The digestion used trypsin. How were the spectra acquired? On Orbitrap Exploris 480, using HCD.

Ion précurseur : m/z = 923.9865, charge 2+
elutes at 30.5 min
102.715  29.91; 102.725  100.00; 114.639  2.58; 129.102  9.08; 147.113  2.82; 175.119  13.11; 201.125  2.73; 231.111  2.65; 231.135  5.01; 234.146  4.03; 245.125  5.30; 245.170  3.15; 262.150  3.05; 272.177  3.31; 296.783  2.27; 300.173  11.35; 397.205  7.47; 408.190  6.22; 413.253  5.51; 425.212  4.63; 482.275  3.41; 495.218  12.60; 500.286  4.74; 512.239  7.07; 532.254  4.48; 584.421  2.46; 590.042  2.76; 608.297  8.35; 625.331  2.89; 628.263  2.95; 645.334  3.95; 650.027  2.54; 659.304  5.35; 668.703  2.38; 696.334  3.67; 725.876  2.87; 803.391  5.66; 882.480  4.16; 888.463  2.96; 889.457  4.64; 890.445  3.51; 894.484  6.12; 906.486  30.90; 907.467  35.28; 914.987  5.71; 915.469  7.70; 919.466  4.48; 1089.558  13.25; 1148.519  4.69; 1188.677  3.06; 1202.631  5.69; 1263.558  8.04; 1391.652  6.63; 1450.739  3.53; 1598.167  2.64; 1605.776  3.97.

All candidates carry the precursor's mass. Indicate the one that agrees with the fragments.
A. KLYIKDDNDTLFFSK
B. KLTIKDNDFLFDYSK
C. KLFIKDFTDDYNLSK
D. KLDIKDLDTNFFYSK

B (KLTIKDNDFLFDYSK). Matched b and y ions: 4 for A, 16 for B, 4 for C and 7 for D.

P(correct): 99%
Peak assignments: 147.113 (y(1)), 234.146 (y(2)), 397.205 (y(3)), 512.239 (y(4)), 659.304 (y(5)), 919.466 (y(7)), 1148.519 (y(9)), 1263.558 (y(10)), 1391.652 (y(11)), 696.334 (y(11)++), 1605.776 (y(13)), 803.391 (y(13)++), 584.421 (b(5)), 1188.677 (b(10)), 1450.739 (b(12)), 725.876 (b(12)++), 129.102 (y(1)-H2O), 495.218 (y(4)-NH3), 914.987 (precursor-H2O++), 915.469 (precursor-NH3++)